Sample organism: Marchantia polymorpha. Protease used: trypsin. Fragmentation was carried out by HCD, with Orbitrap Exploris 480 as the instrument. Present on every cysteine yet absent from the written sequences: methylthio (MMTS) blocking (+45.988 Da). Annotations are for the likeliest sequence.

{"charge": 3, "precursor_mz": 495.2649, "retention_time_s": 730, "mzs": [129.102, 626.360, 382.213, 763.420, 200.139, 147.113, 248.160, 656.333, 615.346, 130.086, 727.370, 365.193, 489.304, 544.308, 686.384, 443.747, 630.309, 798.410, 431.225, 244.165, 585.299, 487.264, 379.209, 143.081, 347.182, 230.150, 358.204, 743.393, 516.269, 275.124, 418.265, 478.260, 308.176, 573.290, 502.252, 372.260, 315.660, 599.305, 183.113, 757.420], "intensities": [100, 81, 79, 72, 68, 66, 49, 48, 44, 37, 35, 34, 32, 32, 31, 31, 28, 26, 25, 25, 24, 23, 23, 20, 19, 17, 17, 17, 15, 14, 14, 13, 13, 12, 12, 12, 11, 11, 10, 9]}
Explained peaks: 129.102 (y1-H2O), 130.086 (y1-NH3), 147.113 (y1), 244.165 (y2), 308.176 (y6++), 372.260 (y3), 544.308 (y5), 585.299 (b5), 615.346 (y6), 656.333 (b6), 686.384 (y7), 727.370 (b7), 757.420 (y8), 798.410 (b8)
Assignment: KQQAEAAAAAGDKPK
Confidence: near certain
Close rivals: nothing close
Mods: none | Error: -4.2 ppm | Share of listed intensity explained: 40% | Protein: Lysine--tRNA ligase (AXG93_1862s1350, A0A176W7Y4) | Residues: 54-68 | Taxon: Marchantia polymorpha | Observed mass: 1482.773 Da
Likely also present: NLHHAGITK, 2+, precursor 495.77. Ions: 248.160 (y2), 365.193 (b3), 418.265 (y4), 489.304 (y5), 502.252 (b4), 573.290 (b5), 626.360 (y6), 630.309 (b6), 743.393 (b7), 763.420 (y7)